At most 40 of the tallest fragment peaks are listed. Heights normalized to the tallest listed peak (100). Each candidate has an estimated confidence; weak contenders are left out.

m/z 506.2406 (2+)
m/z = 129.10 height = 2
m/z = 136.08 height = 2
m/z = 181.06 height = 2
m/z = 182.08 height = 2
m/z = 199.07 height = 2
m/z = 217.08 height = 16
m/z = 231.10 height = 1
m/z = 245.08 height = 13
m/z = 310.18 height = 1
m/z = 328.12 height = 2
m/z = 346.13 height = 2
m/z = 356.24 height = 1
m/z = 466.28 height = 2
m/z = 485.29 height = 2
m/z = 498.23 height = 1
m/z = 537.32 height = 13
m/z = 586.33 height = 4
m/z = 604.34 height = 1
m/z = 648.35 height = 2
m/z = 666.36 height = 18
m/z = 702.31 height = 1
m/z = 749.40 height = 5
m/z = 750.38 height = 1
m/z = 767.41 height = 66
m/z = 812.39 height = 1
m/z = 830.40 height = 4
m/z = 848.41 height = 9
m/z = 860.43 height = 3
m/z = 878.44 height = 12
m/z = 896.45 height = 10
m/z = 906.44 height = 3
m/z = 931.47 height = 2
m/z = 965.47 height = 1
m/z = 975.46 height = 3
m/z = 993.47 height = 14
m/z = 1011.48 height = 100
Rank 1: DETEARKY
Confidence: 99%
Modifications: none
Monoisotopic mass: 1010.4669 Da
Precursor error: -0.2 ppm
Share of listed intensity explained: 85%
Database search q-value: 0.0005
Protein: 18S rRNA (guanine-N(7))-methyltransferase (BUD23, O43709)
Protein's organism: Homo sapiens
Measured neutral mass: 1010.467 Da
Residues whose order the peaks leave open: none
Fragment ions: 136.08: imm(Y) | 182.08: y1 | 217.08: a2 | 231.10: internal ET | 245.08: b2 | 310.18: y2 | 328.12: b3-H2O | 346.13: b3 | 356.24: internal ARK | 466.28: y3 | 485.29: internal EARK | 537.32: y4 | 648.35: y5-H2O | 666.36: y5 | 702.31: b6 | 749.40: y6-H2O | 750.38: y6-NH3 | 767.41: y6 | 812.39: b7-H2O | 830.40: b7 | 878.44: y7-H2O | 896.45: y7 | 1011.48: precursor

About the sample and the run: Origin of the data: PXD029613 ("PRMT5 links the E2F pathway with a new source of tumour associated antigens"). organism=Homo sapiens. Experimental condition: strain: HCT116; material: colon cancer cells. Proteolytic digestion was not part of the sample preparation. Instrument = Orbitrap Fusion Lumos.